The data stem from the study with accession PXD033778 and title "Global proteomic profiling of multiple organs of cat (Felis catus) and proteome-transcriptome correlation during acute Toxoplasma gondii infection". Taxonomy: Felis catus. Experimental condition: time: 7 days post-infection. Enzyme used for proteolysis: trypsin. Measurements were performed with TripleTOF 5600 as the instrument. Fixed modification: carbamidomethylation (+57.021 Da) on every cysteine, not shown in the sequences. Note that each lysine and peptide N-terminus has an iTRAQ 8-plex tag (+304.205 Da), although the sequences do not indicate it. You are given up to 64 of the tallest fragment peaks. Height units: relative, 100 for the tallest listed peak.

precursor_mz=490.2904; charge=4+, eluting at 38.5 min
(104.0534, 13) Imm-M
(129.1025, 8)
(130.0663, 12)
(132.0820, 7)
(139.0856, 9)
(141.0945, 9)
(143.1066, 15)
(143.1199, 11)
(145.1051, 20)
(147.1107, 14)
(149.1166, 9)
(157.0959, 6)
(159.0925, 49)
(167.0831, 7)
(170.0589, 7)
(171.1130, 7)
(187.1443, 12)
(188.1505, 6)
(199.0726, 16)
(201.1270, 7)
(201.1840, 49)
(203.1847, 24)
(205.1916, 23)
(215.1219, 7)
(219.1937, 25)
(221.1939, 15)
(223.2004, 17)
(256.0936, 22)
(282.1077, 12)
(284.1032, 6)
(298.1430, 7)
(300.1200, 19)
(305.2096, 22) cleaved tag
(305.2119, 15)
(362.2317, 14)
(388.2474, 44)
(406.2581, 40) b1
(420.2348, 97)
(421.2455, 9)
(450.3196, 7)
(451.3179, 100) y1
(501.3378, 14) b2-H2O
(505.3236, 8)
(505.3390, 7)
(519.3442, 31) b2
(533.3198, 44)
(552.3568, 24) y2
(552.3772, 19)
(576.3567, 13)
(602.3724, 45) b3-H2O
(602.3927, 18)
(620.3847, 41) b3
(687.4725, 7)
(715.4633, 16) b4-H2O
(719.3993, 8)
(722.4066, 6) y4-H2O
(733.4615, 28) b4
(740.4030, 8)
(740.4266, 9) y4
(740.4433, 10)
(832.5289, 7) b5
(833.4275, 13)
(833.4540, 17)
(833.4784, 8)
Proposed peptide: TLTIVDTGIGMTK
Certainty: toss-up, 50%
Other candidates: TLTLVDTGIGMTK, toss-up, 50%
The I/L forms fit the peaks equally well.